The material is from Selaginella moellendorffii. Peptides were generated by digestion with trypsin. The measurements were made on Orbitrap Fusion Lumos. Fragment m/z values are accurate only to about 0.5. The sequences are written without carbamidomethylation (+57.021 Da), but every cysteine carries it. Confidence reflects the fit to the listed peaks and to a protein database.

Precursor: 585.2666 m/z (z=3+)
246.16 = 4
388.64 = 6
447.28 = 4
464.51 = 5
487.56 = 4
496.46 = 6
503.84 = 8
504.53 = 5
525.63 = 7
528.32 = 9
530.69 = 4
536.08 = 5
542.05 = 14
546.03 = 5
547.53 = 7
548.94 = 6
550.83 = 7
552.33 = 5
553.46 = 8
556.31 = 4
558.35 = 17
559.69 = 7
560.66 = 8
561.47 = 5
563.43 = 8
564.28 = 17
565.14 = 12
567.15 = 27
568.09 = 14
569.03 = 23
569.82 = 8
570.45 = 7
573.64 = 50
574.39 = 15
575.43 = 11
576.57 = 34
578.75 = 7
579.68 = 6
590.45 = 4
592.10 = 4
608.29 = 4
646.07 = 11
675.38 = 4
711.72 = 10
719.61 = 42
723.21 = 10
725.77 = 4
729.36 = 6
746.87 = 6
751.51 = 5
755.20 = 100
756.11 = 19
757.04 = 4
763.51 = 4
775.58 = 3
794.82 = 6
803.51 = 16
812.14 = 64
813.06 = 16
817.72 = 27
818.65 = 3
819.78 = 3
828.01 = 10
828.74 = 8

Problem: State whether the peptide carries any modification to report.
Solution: Yes. Reportable: oxidation on M4.

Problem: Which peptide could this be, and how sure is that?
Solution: MNAM[Oxidation]NNASENASDLKK (0.95)

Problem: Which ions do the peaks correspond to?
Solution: 246.16 = b2, 573.64 = b11-H2O^2, 590.45 = y5, 646.07 = y12^2, 719.61 = y13^2, 755.20 = y14^2, 775.58 = y7, 812.14 = y15^2

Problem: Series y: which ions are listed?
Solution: y5, y7, y12, y13, y14 and y15.

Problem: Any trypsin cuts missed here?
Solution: Missed cleavage count: 1; located after K15.